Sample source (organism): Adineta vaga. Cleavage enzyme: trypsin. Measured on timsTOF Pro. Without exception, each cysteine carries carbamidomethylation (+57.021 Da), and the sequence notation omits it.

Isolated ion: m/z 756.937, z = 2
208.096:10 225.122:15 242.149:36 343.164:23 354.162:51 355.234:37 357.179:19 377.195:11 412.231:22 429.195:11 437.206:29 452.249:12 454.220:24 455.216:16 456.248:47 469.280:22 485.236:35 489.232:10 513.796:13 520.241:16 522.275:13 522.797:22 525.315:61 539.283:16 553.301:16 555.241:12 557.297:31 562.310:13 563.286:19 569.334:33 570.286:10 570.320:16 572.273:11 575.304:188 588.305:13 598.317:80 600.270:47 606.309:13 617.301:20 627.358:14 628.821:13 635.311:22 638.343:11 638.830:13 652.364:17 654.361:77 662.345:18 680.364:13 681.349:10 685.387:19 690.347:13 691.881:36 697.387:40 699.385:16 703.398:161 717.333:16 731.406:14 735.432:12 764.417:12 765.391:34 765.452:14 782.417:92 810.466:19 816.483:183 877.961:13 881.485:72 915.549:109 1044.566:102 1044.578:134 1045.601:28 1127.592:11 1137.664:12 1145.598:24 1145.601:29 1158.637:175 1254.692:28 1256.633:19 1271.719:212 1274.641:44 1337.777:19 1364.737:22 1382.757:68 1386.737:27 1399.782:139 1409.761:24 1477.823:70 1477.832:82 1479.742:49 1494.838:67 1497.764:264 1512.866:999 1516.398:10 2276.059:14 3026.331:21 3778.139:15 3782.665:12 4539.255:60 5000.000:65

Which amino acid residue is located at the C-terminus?
Lysine, written K.

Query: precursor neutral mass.
From (m/z − 1.00728) × 2 we get 1511.859 Da.

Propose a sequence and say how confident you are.
LQLNEVIKPTTEK (0.99)

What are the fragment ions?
[(1512.87, "p"), (1271.72, "y11"), (575.30, "y5"), (816.48, "y7"), (1158.64, "y10"), (703.40, "y6"), (1399.78, "y12"), (1044.58, "y9"), (915.55, "y8"), (598.32, "b5"), (1382.76, "y12-17"), (456.25, "int. LNEV"), (697.39, "b6"), (355.23, "b3"), (691.88, "y12-17(2+)"), (242.15, "b2"), (485.24, "int. QLNE"), (557.30, "y5-18"), (1254.69, "y11-17"), (343.16, "int. NEV"), (469.28, "b4"), (522.80, "y9(2+)"), (357.18, "int. LNE"), (685.39, "y6-18"), (810.47, "b7"), (570.32, "a5"), (225.12, "b2-17"), (627.36, "y11-18(2+)"), (513.80, "y9-18(2+)"), (680.36, "b6-17"), (452.25, "b4-17"), (429.20, "int. PTTE")]

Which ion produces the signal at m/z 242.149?
The peak at m/z 242.149 is assigned to b2, which represents the first 2 residues (LQ), charge 1+.

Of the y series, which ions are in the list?
y5, y6, y7, y8, y9, y10, y11 and y12.

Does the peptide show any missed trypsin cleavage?
None were missed.

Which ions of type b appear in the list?
b2, b3, b4, b5, b6 and b7.